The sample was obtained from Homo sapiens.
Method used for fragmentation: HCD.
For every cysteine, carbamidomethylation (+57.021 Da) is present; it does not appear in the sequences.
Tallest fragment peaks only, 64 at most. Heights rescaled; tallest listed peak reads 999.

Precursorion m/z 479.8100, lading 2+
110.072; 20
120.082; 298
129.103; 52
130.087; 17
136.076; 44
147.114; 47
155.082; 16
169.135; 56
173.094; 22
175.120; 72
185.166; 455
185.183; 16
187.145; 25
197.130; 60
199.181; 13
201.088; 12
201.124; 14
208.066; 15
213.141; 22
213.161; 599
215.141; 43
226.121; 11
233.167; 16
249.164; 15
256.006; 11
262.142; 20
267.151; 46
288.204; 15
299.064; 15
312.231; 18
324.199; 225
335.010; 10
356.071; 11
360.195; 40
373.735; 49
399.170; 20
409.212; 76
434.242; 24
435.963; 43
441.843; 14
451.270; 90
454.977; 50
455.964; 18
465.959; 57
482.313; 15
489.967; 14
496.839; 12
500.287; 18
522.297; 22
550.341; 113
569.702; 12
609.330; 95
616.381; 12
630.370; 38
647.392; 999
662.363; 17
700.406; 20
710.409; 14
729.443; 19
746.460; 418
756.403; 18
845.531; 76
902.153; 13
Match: IVVPVYLR
Reliability: 99%
PTMs: none | Precursor error: +4.5 ppm | Share of listed intensity explained: 71% | Backbone bonds with an ion: 7 of 7 | Observed mass: 957.605 Da | Stretches of unproven order: none
Peak labels: imm(Y) (136.08), int VP-CO (169.14), y1 (175.12), a2 (185.17), int VP (197.13), b2 (213.16), y2 (288.20), b3 (312.23), y5^2+ (324.20), int PVY (360.20), y6^2+ (373.74), y3-NH3 (434.24), y3 (451.27), y4 (550.34), y5-NH3 (630.37), y5 (647.39), y6 (746.46), y7 (845.53)